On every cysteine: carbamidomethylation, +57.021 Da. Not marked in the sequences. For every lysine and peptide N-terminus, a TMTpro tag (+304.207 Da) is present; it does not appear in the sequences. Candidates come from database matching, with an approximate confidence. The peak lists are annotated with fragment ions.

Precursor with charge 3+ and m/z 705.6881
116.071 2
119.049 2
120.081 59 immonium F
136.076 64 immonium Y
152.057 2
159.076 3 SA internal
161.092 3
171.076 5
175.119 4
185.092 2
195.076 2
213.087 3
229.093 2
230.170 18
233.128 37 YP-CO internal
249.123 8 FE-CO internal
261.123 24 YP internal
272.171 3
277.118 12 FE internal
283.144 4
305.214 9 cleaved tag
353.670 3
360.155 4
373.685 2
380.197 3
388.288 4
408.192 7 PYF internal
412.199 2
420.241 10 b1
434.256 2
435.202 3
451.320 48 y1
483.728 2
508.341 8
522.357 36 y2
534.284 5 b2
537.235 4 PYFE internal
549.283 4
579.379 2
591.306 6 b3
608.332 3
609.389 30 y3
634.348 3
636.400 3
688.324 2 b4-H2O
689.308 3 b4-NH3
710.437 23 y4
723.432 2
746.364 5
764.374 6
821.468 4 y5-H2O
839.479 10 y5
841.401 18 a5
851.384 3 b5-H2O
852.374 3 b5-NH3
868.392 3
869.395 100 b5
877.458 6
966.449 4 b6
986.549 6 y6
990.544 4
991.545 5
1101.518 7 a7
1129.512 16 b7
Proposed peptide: DNGDYPYFETSAK
Estimated confidence: secure
Modified residues: only the fixed ones | Elemental formula: C83[13C]14H141N17[15N]4O31 | Calculated monoisotopic mass: 2114.0453 Da | Mass error: -1.4 ppm | Intensity explained: 81% | Cleavages seen: 11 of 12 | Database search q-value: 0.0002 | Protein match: Ras-related protein Rab-9A (RAB9A, P51151) | Residues: 144-156 | Observed mass: 2114.042 Da | Stretches of unproven order: D4-Y5

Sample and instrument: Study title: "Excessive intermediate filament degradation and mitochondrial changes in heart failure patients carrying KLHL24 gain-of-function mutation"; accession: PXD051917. Origin (species): Homo sapiens. For digestion, trypsin was used. Spectra were recorded on Orbitrap Exploris 480 using HCD fragmentation.